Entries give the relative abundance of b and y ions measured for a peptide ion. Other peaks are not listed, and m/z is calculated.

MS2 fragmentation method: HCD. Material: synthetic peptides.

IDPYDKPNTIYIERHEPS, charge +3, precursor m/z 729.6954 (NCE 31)
106.050 ... 3.4 "y1"
203.103 ... 100.0 "y2"
229.118 ... 37.9 "b2"
313.156 ... 8.0 "y5^2"
326.171 ... 2.3 "b3"
332.145 ... 2.3 "y3"
377.678 ... 2.3 "y6^2"
434.220 ... 5.7 "y7^2"
469.204 ... 3.4 "y4"
515.751 ... 11.5 "y8^2"
522.753 ... 2.3 "b9^2"
572.293 ... 3.4 "y9^2"
604.261 ... 2.3 "b5"
622.817 ... 1.1 "y10^2"
625.305 ... 11.5 "y5"
728.365 ... 31.0 "y12^2"
732.356 ... 1.1 "b6"
754.348 ... 17.2 "y6"
792.412 ... 23.0 "y13^2"
829.409 ... 3.4 "b7"
849.926 ... 26.4 "y14^2"
867.432 ... 23.0 "y7"
928.471 ... 2.3 "b15^2"
931.458 ... 20.7 "y15^2"
979.984 ... 42.5 "y16^2"
992.992 ... 3.4 "b16^2"
1030.495 ... 41.4 "y8"
1037.497 ... 6.9 "y17^2"
1044.500 ... 3.4 "b9"
1143.579 ... 5.7 "y9"
1157.584 ... 2.3 "b10"
1244.627 ... 3.4 "y10"
1358.670 ... 1.1 "y11"
1455.723 ... 16.1 "y12"

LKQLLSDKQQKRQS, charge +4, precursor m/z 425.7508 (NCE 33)
106.050 ... 5.0 "y1"
234.108 ... 2.0 "y2"
242.186 ... 9.0 "b2"
368.863 ... 4.0 "y9^3"
370.245 ... 18.0 "b3"
387.714 ... 4.0 "y6^2"
390.210 ... 11.0 "y3"
406.558 ... 3.0 "y10^3"
451.762 ... 31.0 "y7^2"
483.329 ... 18.0 "b4"
509.275 ... 22.0 "y8^2"
518.305 ... 14.0 "y4"
529.637 ... 12.0 "y13^3"
552.791 ... 100.0 "y9^2"
609.333 ... 23.0 "y10^2"
646.363 ... 16.0 "y5"
665.875 ... 13.0 "y11^2"
729.905 ... 5.0 "y12^2"
774.422 ... 15.0 "y6"
902.517 ... 3.0 "y7"

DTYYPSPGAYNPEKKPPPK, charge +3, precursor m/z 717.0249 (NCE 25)
217.082 ... 4.0 "b2"
341.218 ... 1.0 "y3"
380.145 ... 15.0 "b3"
438.271 ... 7.0 "y4"
543.209 ... 4.0 "b4"
711.891 ... 21.0 "y13^2"
755.407 ... 6.0 "y14^2"
803.933 ... 100.0 "y15^2"
885.465 ... 20.0 "y16^2"
920.556 ... 2.0 "y8"
966.996 ... 6.0 "y17^2"